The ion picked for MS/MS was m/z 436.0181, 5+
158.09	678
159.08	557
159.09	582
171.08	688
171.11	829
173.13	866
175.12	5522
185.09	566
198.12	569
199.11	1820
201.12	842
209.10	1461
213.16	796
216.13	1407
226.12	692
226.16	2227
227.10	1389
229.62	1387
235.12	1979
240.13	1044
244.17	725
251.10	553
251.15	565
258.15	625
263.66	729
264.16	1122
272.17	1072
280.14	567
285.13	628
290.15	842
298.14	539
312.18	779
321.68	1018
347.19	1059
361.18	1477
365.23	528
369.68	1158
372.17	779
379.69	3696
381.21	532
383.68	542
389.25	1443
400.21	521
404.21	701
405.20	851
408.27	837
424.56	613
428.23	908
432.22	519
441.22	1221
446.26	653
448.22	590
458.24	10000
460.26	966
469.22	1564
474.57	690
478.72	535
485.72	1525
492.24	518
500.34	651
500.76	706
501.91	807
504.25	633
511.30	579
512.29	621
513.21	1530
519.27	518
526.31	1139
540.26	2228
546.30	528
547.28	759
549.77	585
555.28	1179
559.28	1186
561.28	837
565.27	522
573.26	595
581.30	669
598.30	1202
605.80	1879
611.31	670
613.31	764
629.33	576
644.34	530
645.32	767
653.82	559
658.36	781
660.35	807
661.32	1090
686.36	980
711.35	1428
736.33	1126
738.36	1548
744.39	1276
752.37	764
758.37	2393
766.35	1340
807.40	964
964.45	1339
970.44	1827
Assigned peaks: 175.12 -> y1 +R | 290.15 -> y2 +D | 361.18 -> y3 +A | 458.24 -> y4 +P | 229.62 -> y4^2 | 573.26 -> y5 +D | 736.33 -> y6 +Y | 970.44 -> y8 +PH | 485.72 -> y8^2 | 549.77 -> y9^2 +K | 598.30 -> y10^2 +P | 711.35 -> y12^2 +PE | 474.57 -> y12^3 | 216.13 -> b2 +SK | 400.21 -> b4 +PS | 158.09 -> y1-17 | 653.82 -> y11-18^2 | 198.12 -> b2-18 | 199.11 -> b2-17 | 738.36 -> b7-17 | 369.68 -> b7-17^2 | 964.45 -> b9-17 | 372.17 -> internal SFH | 460.26 -> internal PKPH | 469.22 -> internal PSFH | 513.21 -> internal PHYD | 540.26 -> internal PSFHA | 686.36 -> internal PEPKPH
Top hit: SKPSFHAPEPKPHYDPADR
Conf.: 99%
Precursor error: +2.0 ppm
Explained intensity: 41%
Order not shown by the fragments: S1-K2, P3-S4, F5-A7, P8-E9, P12-H13

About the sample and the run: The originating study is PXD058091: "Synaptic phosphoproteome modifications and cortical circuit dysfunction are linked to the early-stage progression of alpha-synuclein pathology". Source species: Mus musculus. Proteolytic enzyme: trypsin. Fragmentation: HCD; instrument: Orbitrap Fusion Lumos.